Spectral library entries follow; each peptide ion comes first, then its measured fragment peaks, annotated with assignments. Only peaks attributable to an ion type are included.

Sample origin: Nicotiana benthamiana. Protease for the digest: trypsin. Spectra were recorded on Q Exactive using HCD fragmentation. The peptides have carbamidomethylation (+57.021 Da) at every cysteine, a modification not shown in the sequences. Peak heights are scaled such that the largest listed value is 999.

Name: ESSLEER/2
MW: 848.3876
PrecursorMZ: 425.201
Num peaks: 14
158.09 92 y1-NH3
175.12 584 y1
189.09 202 a2
199.07 182 b2-H2O
217.08 136 b2
286.10 66 b3-H2O
287.14 84 y2-NH3
304.16 611 y2
415.19 271 y3-H2O
433.20 999 y3
546.29 393 y4
615.31 71 y5-H2O
633.32 686 y5
720.35 153 y6
Posterior probability: 0.99

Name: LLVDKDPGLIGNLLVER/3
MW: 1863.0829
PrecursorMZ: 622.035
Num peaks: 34
155.08 62 int PG
158.09 45 y1-NH3
171.11 131 int GL
172.07 79 int GN
175.12 351 y1
185.16 135 int LV-CO
199.18 625 a2
200.14 65 int NL-CO
201.12 108 int VE-CO
213.16 72 int LV
227.17 410 b2
228.13 77 int NL
229.12 65 int VE
244.13 72 int DK
268.16 85 int PGL
285.16 103 int IGN
304.16 118 y2
359.16 74 int DKD
383.19 56 int DPGL
403.23 252 y3
458.22 168 int VDKD
516.31 523 y4
629.40 141 y5
684.39 88 b6
712.41 63 y13 2+
743.44 262 y6
783.44 137 y7-NH3
800.46 999 y7
838.47 299 b8
913.55 276 y8
951.55 502 b9
1163.68 45 y11-NH3
1180.70 355 y11
1295.73 75 y12
Posterior probability: 0.99